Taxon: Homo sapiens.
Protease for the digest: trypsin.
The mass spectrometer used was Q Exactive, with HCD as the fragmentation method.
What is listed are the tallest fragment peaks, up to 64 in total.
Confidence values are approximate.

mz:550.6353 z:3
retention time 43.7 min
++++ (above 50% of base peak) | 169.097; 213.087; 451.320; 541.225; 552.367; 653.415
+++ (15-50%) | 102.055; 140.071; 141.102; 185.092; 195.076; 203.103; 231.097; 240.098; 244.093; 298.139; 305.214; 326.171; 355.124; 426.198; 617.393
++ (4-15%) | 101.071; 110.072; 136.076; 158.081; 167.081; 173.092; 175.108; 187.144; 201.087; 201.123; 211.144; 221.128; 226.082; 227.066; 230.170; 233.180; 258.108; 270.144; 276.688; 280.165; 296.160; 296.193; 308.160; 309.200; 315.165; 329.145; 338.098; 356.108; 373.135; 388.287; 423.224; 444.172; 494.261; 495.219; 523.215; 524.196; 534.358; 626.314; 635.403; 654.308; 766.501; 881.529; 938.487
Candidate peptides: {"ETLPAEQDLTTK(tmtpro)": "99%"}
Mods: a TMTpro tag on K12
Monoisotopic mass: 1648.8844 Da
Precursor mass error: -0.2 ppm
Backbone bonds with an ion: 6 of 11
Order taken from the database: E1-T2, L3-Q7
Interpreted peaks: [(451.320, "y1"), (552.367, "y2"), (276.688, "y2(2+)"), (653.415, "y3"), (766.501, "y4"), (881.529, "y5"), (231.097, "b2"), (534.358, "y2-H2O"), (635.403, "y3-H2O"), (213.087, "b2-H2O"), (326.171, "b3-H2O"), (423.224, "b4-H2O"), (494.261, "b5-H2O"), (102.055, "a1"), (203.103, "a2"), (298.139, "PAE internal"), (329.145, "AEQ internal"), (355.124, "EQD-H2O internal"), (373.135, "EQD internal"), (426.198, "PAEQ internal"), (444.172, "AEQD internal"), (541.225, "PAEQD internal"), (654.308, "PAEQDL internal"), (101.071, "imm(Q)"), (305.214, "whole tag")]